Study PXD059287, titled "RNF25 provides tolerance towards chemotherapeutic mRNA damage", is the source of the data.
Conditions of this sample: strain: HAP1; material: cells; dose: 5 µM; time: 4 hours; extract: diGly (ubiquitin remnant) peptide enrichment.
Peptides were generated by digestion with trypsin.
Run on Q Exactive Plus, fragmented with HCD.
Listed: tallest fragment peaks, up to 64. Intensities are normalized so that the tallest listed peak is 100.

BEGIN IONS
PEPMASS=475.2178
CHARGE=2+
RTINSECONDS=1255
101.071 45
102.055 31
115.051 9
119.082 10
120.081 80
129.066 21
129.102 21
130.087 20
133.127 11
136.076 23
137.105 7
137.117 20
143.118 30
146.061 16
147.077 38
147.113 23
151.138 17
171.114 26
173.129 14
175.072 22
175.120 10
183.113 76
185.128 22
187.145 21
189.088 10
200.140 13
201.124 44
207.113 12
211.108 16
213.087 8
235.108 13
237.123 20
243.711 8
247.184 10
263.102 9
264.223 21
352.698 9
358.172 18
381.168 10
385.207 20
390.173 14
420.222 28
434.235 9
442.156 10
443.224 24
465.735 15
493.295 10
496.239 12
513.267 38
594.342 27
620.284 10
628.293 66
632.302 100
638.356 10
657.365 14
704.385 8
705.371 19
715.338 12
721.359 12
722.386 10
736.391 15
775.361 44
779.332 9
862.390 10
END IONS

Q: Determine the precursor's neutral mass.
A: 948.421 Da, calculated as (m/z − 1.00728) × 2.

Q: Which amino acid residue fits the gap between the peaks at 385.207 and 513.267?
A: With a residue mass of 128.059, glutamine (Q) matches the gap of 128.060.

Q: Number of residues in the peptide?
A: Residue count: 8.

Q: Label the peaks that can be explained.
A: immonium Q (101.071); immonium E (102.055); immonium F (120.081); a2 (147.077); b2 (175.072); y1 (185.128); y3 (385.207); y4-NH3 (496.239); y4 (513.267); y5 (628.293); y6 (775.361); y7 (862.390)

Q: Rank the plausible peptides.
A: {"SSFDQAER[Label:13C(6)15N(4)]": 0.99}

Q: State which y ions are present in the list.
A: y1, y3, y4, y5, y6 and y7.

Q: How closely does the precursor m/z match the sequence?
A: Theoretical m/z = 475.2161, thus error = +3.6 ppm.